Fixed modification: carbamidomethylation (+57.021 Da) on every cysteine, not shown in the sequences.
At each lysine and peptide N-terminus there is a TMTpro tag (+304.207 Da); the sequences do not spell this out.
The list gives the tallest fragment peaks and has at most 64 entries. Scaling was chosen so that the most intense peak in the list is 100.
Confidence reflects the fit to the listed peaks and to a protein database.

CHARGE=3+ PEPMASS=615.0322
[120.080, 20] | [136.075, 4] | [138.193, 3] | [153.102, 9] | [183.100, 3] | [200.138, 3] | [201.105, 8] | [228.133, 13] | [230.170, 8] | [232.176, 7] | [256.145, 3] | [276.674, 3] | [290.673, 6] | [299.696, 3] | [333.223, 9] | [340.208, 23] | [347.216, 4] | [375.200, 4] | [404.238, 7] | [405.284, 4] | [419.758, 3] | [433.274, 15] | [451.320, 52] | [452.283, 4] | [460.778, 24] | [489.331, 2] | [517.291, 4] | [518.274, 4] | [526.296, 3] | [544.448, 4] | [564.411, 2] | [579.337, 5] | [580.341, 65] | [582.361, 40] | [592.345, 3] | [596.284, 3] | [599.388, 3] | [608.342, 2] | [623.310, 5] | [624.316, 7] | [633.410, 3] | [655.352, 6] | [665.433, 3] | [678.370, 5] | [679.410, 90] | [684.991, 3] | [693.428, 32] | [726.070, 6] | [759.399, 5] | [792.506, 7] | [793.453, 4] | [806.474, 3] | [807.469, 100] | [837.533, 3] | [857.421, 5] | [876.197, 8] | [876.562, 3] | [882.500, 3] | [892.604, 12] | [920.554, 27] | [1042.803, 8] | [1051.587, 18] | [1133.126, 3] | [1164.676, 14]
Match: QFINLMLPMK
Certainty: near certain, 99%
Precursor mass error: -0.5 ppm | Explained intensity: 69% | Precursor neutral mass: 1842.075 Da | Residues whose order the peaks leave open: none
Fragment annotation:
ion	m/z
y1 +K	451.320
y2 +M	582.361
y3 +P	679.410
y3²⁺	340.208
y4 +L	792.506
b1 +Q	433.274
b2 +F	580.341
b3 +I	693.428
b4 +N	807.469
b5 +L	920.554
b6 +M	1051.587
b7 +L	1164.676
a1	405.284
a3	665.433
int. IN-CO	200.138
int. IN	228.133
int. FIN	375.200
immonium F	120.080

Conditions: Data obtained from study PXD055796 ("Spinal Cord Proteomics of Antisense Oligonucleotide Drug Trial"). Source organism: Homo sapiens. Sample details: run type: fraction series; material: spinal cord tissue; extract: high-pH reversed-phase peptide fraction; fraction: 58. Cleavage enzyme: trypsin. Acquired on Orbitrap Astral with HCD.